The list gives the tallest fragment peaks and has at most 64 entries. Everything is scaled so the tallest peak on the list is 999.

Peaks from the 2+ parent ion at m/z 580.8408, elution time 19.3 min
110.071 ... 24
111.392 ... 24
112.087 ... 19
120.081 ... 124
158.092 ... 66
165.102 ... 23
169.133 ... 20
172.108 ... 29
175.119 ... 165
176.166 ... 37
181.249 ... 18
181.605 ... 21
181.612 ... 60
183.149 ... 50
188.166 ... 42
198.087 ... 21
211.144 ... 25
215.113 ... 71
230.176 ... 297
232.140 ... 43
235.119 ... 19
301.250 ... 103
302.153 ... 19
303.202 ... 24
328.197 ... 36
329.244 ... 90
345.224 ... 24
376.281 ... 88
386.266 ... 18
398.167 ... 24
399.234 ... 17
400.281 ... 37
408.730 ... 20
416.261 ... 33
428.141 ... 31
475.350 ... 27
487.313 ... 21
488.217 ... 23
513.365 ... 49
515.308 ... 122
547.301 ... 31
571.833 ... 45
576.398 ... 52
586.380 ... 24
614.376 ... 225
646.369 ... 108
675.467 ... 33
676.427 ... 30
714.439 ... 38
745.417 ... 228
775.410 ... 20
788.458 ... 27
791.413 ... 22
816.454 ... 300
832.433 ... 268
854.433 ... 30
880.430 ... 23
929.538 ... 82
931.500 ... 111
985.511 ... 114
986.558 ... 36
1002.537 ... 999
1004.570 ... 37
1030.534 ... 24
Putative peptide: (tmt)-VGEVMAIGR (very high, 99%)
PTMs: a TMT 6/10/11-plex tag on the N-terminus; Elemental formula: C47[13C]4H90N13[15N]O14S; Matched intensity: 46%; From protein: Carbamoyl phosphate synthase large chain (carB, P63737); Protein positions: 381-389; Organism: Escherichia coli; Peptide ends: one end was not made by the enzyme; Order not fixed by the main ion series: none
Fragment assignments:
mz,ion
816.454,b6
832.433,y8
745.417,b5
614.376,b4
175.119,y1
515.308,b3
646.369,y6
301.250,a1
329.244,b1
929.538,b7
215.113,y2-NH3
158.092,y1-NH3
571.833,p-H2O²⁺
232.140,y2
986.558,b8
328.197,y3-NH3
416.261,y4
547.301,y5
788.458,a6
345.224,y3
586.380,a4
487.313,a3
775.410,y7
112.087,R-NH3 immonium
302.153,int. VMA
386.266,b2
399.234,y4-NH3

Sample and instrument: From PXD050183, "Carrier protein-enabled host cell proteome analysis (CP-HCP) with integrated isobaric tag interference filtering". Taxonomy: Escherichia coli. Conditions of this sample: strain: DH5-alpha; material: cell lysate digest; medium: LB broth. The peptides result from digestion with trypsin. The peptide ions were fragmented by HCD; the mass spectrometer was Orbitrap Fusion.